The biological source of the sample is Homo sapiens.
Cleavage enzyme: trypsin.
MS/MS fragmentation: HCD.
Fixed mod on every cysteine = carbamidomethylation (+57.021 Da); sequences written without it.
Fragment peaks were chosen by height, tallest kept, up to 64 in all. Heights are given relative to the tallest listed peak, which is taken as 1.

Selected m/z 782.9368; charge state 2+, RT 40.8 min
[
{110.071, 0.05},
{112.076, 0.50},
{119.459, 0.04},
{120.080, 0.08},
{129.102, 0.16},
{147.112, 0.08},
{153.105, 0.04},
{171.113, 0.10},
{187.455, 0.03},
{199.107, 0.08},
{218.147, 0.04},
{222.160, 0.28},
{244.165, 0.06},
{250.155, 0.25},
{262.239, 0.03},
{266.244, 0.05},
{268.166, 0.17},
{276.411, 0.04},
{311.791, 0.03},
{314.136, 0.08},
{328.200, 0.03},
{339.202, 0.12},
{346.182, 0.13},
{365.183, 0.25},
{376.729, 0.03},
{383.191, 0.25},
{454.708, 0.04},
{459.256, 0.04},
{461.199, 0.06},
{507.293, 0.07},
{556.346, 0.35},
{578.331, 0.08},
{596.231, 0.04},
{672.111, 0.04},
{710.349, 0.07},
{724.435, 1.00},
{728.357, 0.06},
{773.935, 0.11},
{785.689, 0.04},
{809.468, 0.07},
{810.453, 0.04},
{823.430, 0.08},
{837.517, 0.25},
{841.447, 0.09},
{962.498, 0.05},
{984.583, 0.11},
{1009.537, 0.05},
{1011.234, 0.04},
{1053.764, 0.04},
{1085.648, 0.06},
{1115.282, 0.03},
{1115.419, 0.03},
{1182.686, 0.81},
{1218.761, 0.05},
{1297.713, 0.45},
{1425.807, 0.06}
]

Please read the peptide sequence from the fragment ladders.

The neutral mass calculated from the precursor m/z 782.9368 and charge 2+ is 1563.859 Da.

With water plus a proton (19.018) as the starting point, the y ladder from the C-terminus reads:
y1 147.112: +128.094 = K
y2 218.147: +71.035 = A
y ion 556.346: +338.199 = an unresolved gap
y ion 724.435: +168.089 = a gap that could be A + P
y ion 837.517: +113.082 = L/I
y ion 984.583: +147.066 = F
y ion 1085.648: +101.065 = T
y ion 1182.686: +97.038 = P
y ion 1297.713: +115.027 = D
y ion 1425.807: +128.094 = K
Gap between the last y ion and the whole peptide (MH+): 139.06 = P with the terminal +42.01

Starting from a proton (1.007), the b series reads from the N-terminus:
b ion 268.166: +267.159 = an unresolved gap
b ion 383.191: +115.025 = D
b ion 728.357: +345.166 = an unresolved gap
b ion 841.447: +113.090 = L/I
b ion 1009.537: +168.090 = a gap that could be A + P

What the steps support is (+42.01)-PKDPTFL[168.090 Da][338.199 Da]AK; they leave the rest open. Any L could be I.

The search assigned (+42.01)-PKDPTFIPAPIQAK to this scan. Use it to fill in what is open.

168.090: PA, 168.090 by calculation
338.199: PIQ, 338.195 by calculation
The peptide's calculated mass is 1563.866 Da.

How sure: near certain, 99%
Marked peaks:
ion	m/z
y7	724.435
y11	1182.686
a1	112.076
y12	1297.713
y5	556.346
b3	383.191
b2-H2O	250.155
y8	837.517
b3-H2O	365.183
b2	268.166
y1-H2O	129.102
int PIQ	339.202
precursor-H2O++	773.935
y9	984.583
int PT-CO	171.113
b7	841.447
y1	147.112
b7-H2O	823.430
int PT	199.107
int DPT	314.136
int PAPIQA	578.331
F immonium	120.080
b6-H2O	710.349
int PAPIQ	507.293
y10	1085.648
int DPTF	461.199
b6	728.357
y13	1425.807
b9	1009.537
y2	218.147
int PTFI	459.256
y3-H2O	328.200